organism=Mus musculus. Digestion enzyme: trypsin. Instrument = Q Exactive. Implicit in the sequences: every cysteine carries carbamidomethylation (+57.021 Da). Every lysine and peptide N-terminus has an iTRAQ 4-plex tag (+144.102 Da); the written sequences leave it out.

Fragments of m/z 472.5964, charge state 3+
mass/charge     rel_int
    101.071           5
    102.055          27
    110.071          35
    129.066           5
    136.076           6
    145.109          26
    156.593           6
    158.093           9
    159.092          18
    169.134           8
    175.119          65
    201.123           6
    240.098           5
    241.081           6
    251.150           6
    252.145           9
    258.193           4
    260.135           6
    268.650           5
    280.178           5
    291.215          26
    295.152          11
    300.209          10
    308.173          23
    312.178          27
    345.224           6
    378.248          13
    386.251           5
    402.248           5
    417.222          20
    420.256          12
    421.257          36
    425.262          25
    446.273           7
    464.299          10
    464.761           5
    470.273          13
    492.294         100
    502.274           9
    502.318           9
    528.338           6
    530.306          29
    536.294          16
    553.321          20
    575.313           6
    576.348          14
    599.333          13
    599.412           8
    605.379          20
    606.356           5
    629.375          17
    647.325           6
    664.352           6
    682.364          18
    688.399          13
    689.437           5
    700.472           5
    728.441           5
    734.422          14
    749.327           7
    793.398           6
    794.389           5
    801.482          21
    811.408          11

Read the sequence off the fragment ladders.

The precursor at m/z 472.5964 with charge 3+ has a neutral mass of 1414.767 Da.

y ions in order from the C-terminus, measured from water plus a proton (19.018):
y1 175.119: +156.101 = R
y2 312.178: +137.059 = H
y3 425.262: +113.084 = L/I
y4 553.321: +128.059 = Q
y5 682.364: +129.043 = E
y6 811.408: +129.044 = E
From the last y ion up to MH+: 604.37 = an unassigned stretch

b ions, from the N-terminus, starting at a proton (1.007):
b1 308.173: +307.166 = Y with the terminal +144.10
b2 421.257: +113.084 = L/I
b3 492.294: +71.037 = A
b4 605.379: +113.085 = L/I
b5 734.422: +129.043 = E

The peptide assignment is YLALEEQLHR, for which the calculated mass is 1414.769 Da. The mass differences alone cannot distinguish L from I.

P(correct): 99%
Peak assignments:
492.294 → b3
175.119 → y1
421.257 → b2
110.071 → immonium H
102.055 → immonium E
312.178 → y2
145.109 → whole tag
425.262 → y3
308.173 → b1
605.379 → b4
553.321 → y4
682.364 → y5
536.294 → y4-NH3
734.422 → b5
811.408 → y6
295.152 → y2-NH3
464.299 → a3
158.093 → y1-NH3
793.398 → y6-H2O
136.076 → immonium Y
156.593 → y2++
251.150 → LH internal
664.352 → y5-H2O
280.178 → a1
268.650 → y4-NH3++
101.071 → immonium Q